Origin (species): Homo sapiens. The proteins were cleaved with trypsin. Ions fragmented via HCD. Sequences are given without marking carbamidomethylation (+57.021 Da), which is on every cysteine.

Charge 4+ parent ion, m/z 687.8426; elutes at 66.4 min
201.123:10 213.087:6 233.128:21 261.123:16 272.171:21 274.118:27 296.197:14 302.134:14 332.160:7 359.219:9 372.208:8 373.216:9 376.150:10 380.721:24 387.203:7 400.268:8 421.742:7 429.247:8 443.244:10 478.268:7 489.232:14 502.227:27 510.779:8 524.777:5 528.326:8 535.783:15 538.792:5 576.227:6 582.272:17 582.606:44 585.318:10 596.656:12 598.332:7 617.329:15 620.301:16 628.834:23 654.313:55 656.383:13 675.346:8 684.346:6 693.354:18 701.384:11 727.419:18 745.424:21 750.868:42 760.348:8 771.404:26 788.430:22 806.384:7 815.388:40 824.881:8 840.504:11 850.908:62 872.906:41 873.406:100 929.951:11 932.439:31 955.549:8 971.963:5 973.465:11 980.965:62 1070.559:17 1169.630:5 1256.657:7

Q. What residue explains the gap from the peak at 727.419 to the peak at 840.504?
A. Difference 113.085, in line with leucine or isoleucine (L/I) (residue mass 113.084).

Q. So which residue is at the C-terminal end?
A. Arginine (R)

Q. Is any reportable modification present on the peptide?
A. Yes, the peptide is modified: carbamylation on the N-terminus.

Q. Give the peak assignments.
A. y2 272.17; y3 400.27; y4 528.33; y5 656.38; y6 727.42; y7 840.50; y8++ 478.27; y9 1070.56; y9++ 535.78; y10 1169.63; y10++ 585.32; y11 1256.66; y11++ 628.83; y12++ 693.35; y13++ 750.87; y14++ 815.39; y15++ 850.91; y16++ 932.44; y17++ 980.97; y17+++ 654.31; b5 675.35; b6 788.43; b7++ 443.24; b8++ 524.78; y12-H2O++ 684.35; y14-H2O++ 806.38; y17-H2O++ 971.96; b6-NH3 771.40; int. PD 213.09; int. PY-CO 233.13; int. PY 261.12; int. SVD 302.13; int. PYA 332.16; int. PDY 376.15; int. PDYL 489.23; int. PYAED 576.23

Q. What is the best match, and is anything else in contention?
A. (carb)-KKPDYLPYAEDESVDDLAQQKPR, near certain, 98%

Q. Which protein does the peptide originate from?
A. U4/U6.U5 tri-snRNP-associated protein 1 (SART1, O43290), residues 309 to 331.

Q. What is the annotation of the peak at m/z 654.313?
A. m/z 654.313 is identified as y17+++, representing the last 17 residues (PYAEDESVDDLAQQKPR), charge 3+.

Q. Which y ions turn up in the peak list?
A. y2, y3, y4, y5, y6, y7, y8, y9, y10, y11, y12, y13, y14, y15, y16 and y17.

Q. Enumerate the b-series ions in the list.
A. b5, b6, b7 and b8.